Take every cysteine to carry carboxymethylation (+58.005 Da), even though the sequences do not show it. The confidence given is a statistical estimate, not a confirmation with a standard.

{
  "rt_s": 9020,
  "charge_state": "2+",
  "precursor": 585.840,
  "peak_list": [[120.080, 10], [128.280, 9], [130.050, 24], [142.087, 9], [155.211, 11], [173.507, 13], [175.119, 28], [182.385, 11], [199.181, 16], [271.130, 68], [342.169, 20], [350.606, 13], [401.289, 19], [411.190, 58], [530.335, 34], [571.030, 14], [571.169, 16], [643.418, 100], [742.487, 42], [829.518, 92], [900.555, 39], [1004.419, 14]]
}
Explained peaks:
y_5 643.418
y_7 829.518
b_2 271.130
b_4-H2O 411.190
y_6 742.487
y_8 900.555
y_4 530.335
y_1 175.119
b_3 342.169
y_3 401.289
b_1 142.087
Candidate: [+27.9949]-LEASVLELLR
Confidence in the match: good
Close rivals: none found
Modifications: formylation on the N-terminus | Calculated monoisotopic mass: 1169.6656 Da | Matched intensity: 77% | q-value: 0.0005 | Measured neutral mass: 1169.665 Da

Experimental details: Biological source: Sus scrofa. Conditions of this sample: material: vocal fold; treatment: decellularized. The enzyme used for digestion was trypsin. Acquired on Orbitrap Fusion.